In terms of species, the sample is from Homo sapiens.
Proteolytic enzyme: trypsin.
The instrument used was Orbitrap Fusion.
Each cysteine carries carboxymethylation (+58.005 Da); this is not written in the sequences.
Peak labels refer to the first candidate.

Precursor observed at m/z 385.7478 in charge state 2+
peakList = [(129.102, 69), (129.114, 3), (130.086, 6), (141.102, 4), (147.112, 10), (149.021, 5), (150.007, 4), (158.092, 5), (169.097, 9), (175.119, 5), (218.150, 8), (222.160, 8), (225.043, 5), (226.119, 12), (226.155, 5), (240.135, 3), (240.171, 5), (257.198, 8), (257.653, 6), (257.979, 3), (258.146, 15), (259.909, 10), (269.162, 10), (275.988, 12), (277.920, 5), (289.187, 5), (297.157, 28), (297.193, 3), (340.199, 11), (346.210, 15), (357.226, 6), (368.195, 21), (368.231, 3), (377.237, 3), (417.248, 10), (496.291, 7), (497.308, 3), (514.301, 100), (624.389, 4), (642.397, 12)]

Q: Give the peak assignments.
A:
m/z 147.112: y1 +K
m/z 218.150: y2 +A
m/z 289.187: y3 +A
m/z 346.210: y4 +G
m/z 417.248: y5 +A
m/z 514.301: y6 +P
m/z 257.653: y6++
m/z 642.397: y7 +K
m/z 257.198: b2 +KK
m/z 624.389: b7
m/z 129.102: y1-H2O
m/z 130.086: y1-NH3
m/z 240.171: b2-NH3
m/z 377.237: parent-NH3++
m/z 141.102: int PA-CO
m/z 169.097: int PA
m/z 226.119: int PAG
m/z 226.155: int KP
m/z 297.157: int PAGA
m/z 297.193: int KPA
m/z 368.195: int PAGAA

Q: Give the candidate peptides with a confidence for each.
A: KKPAGAAK (99%)

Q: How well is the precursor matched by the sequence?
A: By calculation the m/z is 385.7478, which means an error of 0.0 ppm.

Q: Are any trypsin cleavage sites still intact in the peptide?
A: Yes: after K1 (1 in all).

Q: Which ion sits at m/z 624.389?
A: The signal at m/z 624.389 corresponds to b7, namely the first 7 residues (KKPAGAA), charge 1+.

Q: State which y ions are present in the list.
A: y1, y2, y3, y4, y5, y6 and y7.